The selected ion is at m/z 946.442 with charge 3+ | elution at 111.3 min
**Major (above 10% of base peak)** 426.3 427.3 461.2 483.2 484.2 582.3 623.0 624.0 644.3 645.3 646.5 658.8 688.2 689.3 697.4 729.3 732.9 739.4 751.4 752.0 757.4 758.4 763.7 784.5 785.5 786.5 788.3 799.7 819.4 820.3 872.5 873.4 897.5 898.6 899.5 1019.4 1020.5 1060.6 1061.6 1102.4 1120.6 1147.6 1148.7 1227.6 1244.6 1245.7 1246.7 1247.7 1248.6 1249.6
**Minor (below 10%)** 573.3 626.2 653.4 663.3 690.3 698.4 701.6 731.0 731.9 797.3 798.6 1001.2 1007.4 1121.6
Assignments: 426.3 is y4 | 427.3 is y4 isotope | 483.2 is y5 | 484.2 is y5 isotope | 573.3 is b6 | 582.3 is y6 | 623.0 is y12^2+ | 644.3 is b7 | 689.3 is b13^2+ | 697.4 is y7 | 698.4 is y7 isotope | 731.0 is y14^2+ | 732.9 is b14^2+ | 739.4 is b8-H2O | 757.4 is b8 | 758.4 is b8 isotope | 784.5 is y8 | 785.5 is y8 isotope | 797.3 is b15^2+ | 872.5 is b9 | 873.4 is b9 isotope | 897.5 is y9 | 1019.4 is b10 | 1020.5 is b10 isotope | 1060.6 is y10 | 1061.6 is y10 isotope | 1120.6 is b11 | 1121.6 is b11 isotope | 1147.6 is y11 | 1244.6 is y12 | 1245.7 is y12 isotope
Leading candidate: LASGEDALDFTQESEPSYISDVGPPGR
Posterior probability: 99%
Calculated mass: 2836.3039 Da; Share of listed intensity explained: 63%; Bond coverage: 17 of 26; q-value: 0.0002; Protein: Nuclear pore complex protein Nup93 (NUP93, Q8N1F7); Protein positions: 149-175; Species: Homo sapiens; Observed mass: 2836.304 Da

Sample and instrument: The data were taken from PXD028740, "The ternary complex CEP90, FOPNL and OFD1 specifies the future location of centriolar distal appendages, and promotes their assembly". The sample comes from Homo sapiens. Experimental condition: strain: HEK293 Flp-In T-REx; material: centrosome-nucleus complexes; extract: streptavidin pull-down (BioID). Digestion of the proteins employed trypsin. Mass spectrometer: Orbitrap Fusion. Fragmentation method: CID. Fragment m/z values are accurate only to about 0.5.